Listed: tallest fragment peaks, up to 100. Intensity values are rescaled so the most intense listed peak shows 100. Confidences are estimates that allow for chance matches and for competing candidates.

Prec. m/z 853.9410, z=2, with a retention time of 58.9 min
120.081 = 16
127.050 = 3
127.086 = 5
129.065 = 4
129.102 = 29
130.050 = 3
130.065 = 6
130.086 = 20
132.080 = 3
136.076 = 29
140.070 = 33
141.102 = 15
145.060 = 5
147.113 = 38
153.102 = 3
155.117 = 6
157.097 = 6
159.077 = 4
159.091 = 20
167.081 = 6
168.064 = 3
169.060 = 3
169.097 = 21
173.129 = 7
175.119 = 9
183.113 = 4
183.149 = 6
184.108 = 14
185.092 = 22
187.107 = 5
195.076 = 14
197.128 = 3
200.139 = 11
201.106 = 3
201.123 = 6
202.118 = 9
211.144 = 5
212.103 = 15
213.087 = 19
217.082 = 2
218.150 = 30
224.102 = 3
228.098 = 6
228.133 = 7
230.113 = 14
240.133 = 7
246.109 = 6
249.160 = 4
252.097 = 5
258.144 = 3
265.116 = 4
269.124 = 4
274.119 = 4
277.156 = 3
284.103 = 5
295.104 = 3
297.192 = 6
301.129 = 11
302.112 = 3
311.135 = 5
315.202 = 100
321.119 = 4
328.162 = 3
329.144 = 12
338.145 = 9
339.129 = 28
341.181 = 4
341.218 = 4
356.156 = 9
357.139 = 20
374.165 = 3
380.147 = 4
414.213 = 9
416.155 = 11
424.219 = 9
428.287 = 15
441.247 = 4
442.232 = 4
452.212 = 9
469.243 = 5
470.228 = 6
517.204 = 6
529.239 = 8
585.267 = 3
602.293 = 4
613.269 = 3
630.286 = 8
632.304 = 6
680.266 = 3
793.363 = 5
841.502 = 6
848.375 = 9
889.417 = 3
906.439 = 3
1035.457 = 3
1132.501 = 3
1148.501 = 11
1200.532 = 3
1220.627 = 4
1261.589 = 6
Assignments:
315.202 y3
147.113 y1
218.150 y2
129.102 y1-H2O
136.076 imm Y
169.097 internal PA
159.091 imm W
357.139 b4-NH3
130.086 y1-NH3
213.087 b2-NH3
428.287 y4
212.103 b2-H2O
141.102 internal PA-CO
230.113 b2
1148.501 b10-H2O
301.129 internal WN
200.139 y2-H2O
416.155 internal DWN
202.118 a2
356.156 b4-H2O
848.375 b8-H2O
414.213 internal WNL
529.239 internal DWNL
240.133 internal GSL-H2O
228.133 internal NL
183.149 internal LP-CO
470.228 b5-NH3
228.098 internal TGS-H2O
517.204 internal TDWN
201.123 y2-NH3
246.109 internal TGS
1261.589 b11-H2O
297.192 y3-H2O
632.304 b6-H2O
145.060 internal GS
211.144 internal LP
469.243 b5-H2O
269.124 b3-H2O
274.119 internal DW-CO
249.160 internal LY-CO
341.218 internal NLL
159.077 internal TG
265.116 internal YT
380.147 internal YTD
1220.627 y10
127.050 internal GS-H2O
277.156 internal LY
302.112 internal DW
374.165 b4
258.144 internal GSL
217.082 internal TD
Leading candidate: QTGSLYTDWNLLPAK
Probability: 99%
Mods: none
Intensity explained: 65%
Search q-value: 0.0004
Precursor neutral mass: 1705.867 Da
Residues the ladder does not order: Q1-T2, G3-S4, Y6-L11

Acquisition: The enzyme used for digestion was trypsin. The spectra were recorded with HCD fragmentation.